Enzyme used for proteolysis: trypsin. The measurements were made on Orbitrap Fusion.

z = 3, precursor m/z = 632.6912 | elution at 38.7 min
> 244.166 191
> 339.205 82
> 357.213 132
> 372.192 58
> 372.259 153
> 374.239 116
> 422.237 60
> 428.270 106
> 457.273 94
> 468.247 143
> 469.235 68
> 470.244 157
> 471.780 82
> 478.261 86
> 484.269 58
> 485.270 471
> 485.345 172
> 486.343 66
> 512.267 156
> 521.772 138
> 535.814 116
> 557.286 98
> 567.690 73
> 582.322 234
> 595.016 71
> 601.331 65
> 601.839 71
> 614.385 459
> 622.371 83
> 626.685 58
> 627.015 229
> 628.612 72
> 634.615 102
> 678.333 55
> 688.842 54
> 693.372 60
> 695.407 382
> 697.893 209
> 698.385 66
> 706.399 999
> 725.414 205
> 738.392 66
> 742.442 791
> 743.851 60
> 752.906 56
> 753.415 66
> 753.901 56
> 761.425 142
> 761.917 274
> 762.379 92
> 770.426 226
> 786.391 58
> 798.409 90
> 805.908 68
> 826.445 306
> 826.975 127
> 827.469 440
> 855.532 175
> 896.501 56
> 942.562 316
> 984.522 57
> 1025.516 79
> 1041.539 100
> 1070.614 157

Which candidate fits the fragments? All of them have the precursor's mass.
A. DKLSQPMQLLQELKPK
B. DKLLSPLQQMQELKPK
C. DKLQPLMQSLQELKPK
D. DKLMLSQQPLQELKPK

C, sequence DKLQPLMQSLQELKPK. For the b and y ions, the match counts are 11 for A, 8 for B, 21 for C and 12 for D.

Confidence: 99%
Peak labels: 244.166 is y2, 339.205 is b3-H2O, 357.213 is b3, 372.259 is y3, 428.270 is y7 2+, 457.273 is a4, 468.247 is b4-NH3, 470.244 is internal-QPLM, 471.780 is y8 2+, 485.270 is b4, 485.345 is y4, 512.267 is b9-H2O 2+, 535.814 is y9 2+, 582.322 is b5, 601.331 is y10 2+, 614.385 is y5, 626.685 is prec-H2O 3+, 627.015 is prec-NH3 3+, 695.407 is b6, 697.893 is y12-NH3 2+, 706.399 is y12 2+, 725.414 is y6-NH3, 742.442 is y6, 753.901 is b13-H2O 2+, 761.425 is y13-H2O 2+, 761.917 is y13-NH3 2+, 770.426 is y13 2+, 826.445 is b7, 826.975 is y14 2+, 855.532 is y7, 942.562 is y8, 1041.539 is b9, 1070.614 is y9